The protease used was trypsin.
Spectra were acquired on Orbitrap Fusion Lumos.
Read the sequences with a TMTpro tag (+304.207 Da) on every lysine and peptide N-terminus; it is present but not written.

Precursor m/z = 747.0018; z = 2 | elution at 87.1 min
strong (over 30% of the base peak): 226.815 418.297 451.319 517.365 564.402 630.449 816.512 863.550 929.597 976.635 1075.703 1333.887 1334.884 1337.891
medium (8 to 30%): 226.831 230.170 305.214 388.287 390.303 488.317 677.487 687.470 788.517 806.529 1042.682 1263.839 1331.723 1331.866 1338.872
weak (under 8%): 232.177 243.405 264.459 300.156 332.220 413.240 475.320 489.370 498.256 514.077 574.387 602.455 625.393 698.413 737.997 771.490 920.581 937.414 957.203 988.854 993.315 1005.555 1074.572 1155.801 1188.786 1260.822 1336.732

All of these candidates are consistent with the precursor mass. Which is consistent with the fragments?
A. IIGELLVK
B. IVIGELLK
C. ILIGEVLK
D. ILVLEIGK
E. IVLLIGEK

B, namely IVIGELLK. Matched b and y ions: 4 for A, 14 for B, 6 for C, 6 for D and 8 for E.

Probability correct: 99%
Peak assignments: 451.319 y1+, 564.402 y2+, 677.487 y3+, 806.529 y4+, 863.550 y5+, 976.635 y6+, 1075.703 y7+, 418.297 b1+, 517.365 b2+, 630.449 b3+, 687.470 b4+, 816.512 b5+, 929.597 b6+, 1042.682 b7+, 788.517 y4-H2O+, 390.303 a1+, 489.370 a2+, 602.455 a3+, 737.997 p-H2O++, 300.156 int. IGE, 413.240 int. IGEL, 305.214 cleaved tag